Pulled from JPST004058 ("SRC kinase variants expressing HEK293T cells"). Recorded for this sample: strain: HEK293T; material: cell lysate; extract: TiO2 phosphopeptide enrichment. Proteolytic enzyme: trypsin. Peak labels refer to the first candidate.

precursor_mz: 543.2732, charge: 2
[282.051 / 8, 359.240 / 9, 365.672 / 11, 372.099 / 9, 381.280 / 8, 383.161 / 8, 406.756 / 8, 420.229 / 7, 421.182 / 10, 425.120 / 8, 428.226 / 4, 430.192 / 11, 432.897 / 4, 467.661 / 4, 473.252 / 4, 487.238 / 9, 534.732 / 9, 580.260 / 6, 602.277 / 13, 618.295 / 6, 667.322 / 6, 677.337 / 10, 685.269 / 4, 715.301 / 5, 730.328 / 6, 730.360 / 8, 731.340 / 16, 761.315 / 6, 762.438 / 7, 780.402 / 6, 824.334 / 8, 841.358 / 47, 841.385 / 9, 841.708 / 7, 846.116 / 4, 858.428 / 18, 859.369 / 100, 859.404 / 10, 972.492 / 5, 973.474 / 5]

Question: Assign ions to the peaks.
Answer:
m/z 359.240: y3
m/z 602.277: y4
m/z 730.328: y5
m/z 365.672: y5^2
m/z 859.369: y6
m/z 430.192: y6^2
m/z 841.358: y6-H2O
m/z 421.182: y6-H2O^2
m/z 372.099: int. QY[+79.9663]

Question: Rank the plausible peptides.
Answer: LIEQY[+79.9663]ALR
P(correct): 95%
Could also be: nothing close